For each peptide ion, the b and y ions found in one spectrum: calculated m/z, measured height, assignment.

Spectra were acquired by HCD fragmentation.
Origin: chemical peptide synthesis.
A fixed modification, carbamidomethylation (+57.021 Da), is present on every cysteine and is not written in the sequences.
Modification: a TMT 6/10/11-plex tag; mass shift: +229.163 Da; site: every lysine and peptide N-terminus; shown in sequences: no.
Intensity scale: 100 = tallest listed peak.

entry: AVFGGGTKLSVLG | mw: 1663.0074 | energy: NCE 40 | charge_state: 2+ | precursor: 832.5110
M/Z, intensity, Annotation
189.123, 3, y2
301.207, 100, b1
400.276, 59, b2
547.344, 20, b3
588.861, 33, b8²⁺
604.366, 10, b4
645.403, 24, b9²⁺
661.387, 7, b5
688.919, 49, b10²⁺
718.409, 8, b6
738.453, 14, b11²⁺
794.995, 5, b12²⁺
819.456, 8, b7
845.566, 5, y6
946.613, 2, y7
1003.635, 3, y8
1060.656, 5, y9
1117.678, 8, y10
1176.714, 2, b8
1264.746, 8, y11
1289.798, 2, b9
1363.815, 3, y12

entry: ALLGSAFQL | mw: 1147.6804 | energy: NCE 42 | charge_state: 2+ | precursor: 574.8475
M/Z, intensity, Annotation
132.102, 9, y1
260.160, 4, y2
301.207, 29, b1
414.291, 58, b2
527.375, 34, b3
584.397, 46, b4
671.429, 100, b5
742.466, 59, b6
889.534, 7, b7

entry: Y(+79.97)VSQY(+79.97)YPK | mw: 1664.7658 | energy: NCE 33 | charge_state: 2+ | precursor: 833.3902
M/Z, intensity, Annotation
376.276, 16, y1
473.200, 46, b1
473.328, 100, y2
572.268, 34, b2
636.392, 23, y3
659.300, 9, b3
787.359, 14, b4
879.422, 12, y4
1007.480, 2, y5
1030.389, 17, b5
1094.512, 25, y6
1193.452, 22, b6
1290.505, 2, b7

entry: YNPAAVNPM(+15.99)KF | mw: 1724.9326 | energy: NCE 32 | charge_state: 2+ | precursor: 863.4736
M/Z, intensity, Annotation
393.234, 50, b1
507.276, 100, b2
523.344, 20, y2
675.366, 30, b4
746.403, 50, b5
767.432, 40, y4
780.934, 30, b10²⁺
845.472, 70, b6
881.475, 30, y5
959.515, 70, b7
980.544, 10, y6
1051.581, 10, y7
1219.671, 30, y9
1333.714, 10, y10

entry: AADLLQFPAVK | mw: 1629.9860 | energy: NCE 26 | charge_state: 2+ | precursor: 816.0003
M/Z, intensity, Annotation
301.207, 15, b1
372.244, 12, b2
376.276, 47, y1
475.344, 12, y2
487.271, 77, b3
546.381, 4, y3
600.355, 33, b4
643.434, 100, y4
713.440, 42, b5
790.502, 46, y5
841.498, 58, b6
918.561, 28, y6
988.567, 59, b7
1031.645, 19, y7
1085.619, 1, b8
1144.729, 35, y8
1156.656, 6, b9
1255.725, 13, b10
1259.756, 7, y9
1330.793, 7, y10